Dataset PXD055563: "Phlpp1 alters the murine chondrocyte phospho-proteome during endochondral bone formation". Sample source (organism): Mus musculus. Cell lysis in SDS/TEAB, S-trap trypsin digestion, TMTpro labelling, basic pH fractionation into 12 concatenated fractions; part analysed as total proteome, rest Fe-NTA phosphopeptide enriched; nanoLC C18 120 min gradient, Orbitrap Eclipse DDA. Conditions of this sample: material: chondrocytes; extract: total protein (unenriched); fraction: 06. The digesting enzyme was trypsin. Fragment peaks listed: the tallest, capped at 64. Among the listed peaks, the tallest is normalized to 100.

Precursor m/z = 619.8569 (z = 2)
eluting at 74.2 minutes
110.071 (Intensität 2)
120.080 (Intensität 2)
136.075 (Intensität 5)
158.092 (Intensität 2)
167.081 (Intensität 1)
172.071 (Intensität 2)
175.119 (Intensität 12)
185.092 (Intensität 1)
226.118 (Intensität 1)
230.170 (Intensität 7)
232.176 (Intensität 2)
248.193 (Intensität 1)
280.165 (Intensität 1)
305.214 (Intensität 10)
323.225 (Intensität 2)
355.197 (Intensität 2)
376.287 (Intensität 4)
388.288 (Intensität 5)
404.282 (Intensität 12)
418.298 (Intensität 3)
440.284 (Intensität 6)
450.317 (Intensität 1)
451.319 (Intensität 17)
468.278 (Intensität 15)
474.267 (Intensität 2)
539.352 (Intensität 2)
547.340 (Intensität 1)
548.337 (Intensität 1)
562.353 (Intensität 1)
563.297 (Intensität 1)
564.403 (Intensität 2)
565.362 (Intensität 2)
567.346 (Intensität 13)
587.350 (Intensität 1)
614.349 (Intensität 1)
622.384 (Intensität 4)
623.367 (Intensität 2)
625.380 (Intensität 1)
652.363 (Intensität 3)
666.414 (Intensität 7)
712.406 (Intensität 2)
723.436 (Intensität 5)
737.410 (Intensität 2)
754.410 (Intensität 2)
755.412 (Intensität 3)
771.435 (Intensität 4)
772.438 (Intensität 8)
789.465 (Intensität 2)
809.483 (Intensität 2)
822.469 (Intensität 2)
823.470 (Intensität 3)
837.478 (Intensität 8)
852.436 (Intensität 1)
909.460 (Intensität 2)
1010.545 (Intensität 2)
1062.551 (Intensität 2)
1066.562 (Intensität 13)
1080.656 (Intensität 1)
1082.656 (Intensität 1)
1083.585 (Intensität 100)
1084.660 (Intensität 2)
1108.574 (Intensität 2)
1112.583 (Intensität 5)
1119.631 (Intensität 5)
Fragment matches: 175.119 -> y1; 474.267 -> y4; 587.350 -> y5; 771.435 -> y7; 468.278 -> b1; 652.363 -> b3; 822.469 -> b5; 158.092 -> y1-NH3; 754.410 -> y7-NH3; 440.284 -> a1; 136.075 -> Imm-Y; 305.214 -> whole tag
Sequences that fit:
- [+304.2071]-YPSLGLER (high)
Mods: a TMTpro tag on the N-terminus | Calculated mass: 1237.6991 Da | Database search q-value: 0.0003 | Source protein: Heterochromatin protein 1-binding protein 3 (Hp1bp3, Q3TEA8) | Protein's organism: Mus musculus | Measured neutral mass: 1237.699 Da | Order not fixed by the main ion series: P2-S3, L6-E7